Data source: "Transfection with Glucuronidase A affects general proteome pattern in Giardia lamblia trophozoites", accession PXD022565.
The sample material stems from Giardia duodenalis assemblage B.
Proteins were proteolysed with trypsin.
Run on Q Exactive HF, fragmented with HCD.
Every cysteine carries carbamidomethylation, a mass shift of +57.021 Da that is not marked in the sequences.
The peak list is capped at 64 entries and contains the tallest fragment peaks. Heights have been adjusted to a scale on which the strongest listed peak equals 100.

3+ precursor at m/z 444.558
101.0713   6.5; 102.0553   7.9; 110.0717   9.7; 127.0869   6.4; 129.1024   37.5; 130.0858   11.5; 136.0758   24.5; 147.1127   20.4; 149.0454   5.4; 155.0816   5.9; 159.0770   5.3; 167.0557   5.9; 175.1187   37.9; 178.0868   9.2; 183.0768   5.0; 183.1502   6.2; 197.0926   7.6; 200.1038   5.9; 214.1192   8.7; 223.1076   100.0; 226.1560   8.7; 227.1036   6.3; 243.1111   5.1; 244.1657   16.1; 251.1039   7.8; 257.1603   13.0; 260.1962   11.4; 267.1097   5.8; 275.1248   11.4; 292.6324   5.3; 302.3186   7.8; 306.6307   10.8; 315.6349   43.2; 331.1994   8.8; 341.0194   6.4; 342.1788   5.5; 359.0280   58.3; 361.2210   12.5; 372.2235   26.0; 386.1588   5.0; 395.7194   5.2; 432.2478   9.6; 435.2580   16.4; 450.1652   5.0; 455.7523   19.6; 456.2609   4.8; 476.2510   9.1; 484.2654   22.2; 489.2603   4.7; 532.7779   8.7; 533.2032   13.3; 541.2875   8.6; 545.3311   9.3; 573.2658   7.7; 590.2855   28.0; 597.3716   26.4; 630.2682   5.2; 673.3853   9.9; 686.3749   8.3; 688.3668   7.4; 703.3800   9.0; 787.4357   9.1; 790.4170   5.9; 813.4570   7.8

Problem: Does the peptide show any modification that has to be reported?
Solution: No reportable modification.

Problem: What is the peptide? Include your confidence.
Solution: SYNGPSEPKPGAK
Confidence in the match: high, 99%

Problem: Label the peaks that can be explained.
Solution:
imm E: 102.0553
y1-H2O+: 129.1024
y1-NH3+: 130.0858
imm Y: 136.0758
y1+: 147.1127
a2+: 223.1076
b2+: 251.1039
y3-H2O+: 257.1603
y4+: 372.2235
y9++: 455.7523
y10++: 484.2654
y11-NH3++: 532.7779
y11++: 541.2875
y6+: 597.3716
y8+: 813.4570

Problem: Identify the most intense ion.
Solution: m/z 223.1076 is identified as a2+, representing the first 2 residues (SY), charge 1+, minus CO.

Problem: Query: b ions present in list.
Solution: b2.

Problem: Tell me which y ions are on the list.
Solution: y1, y4, y6, y8, y9, y10 and y11.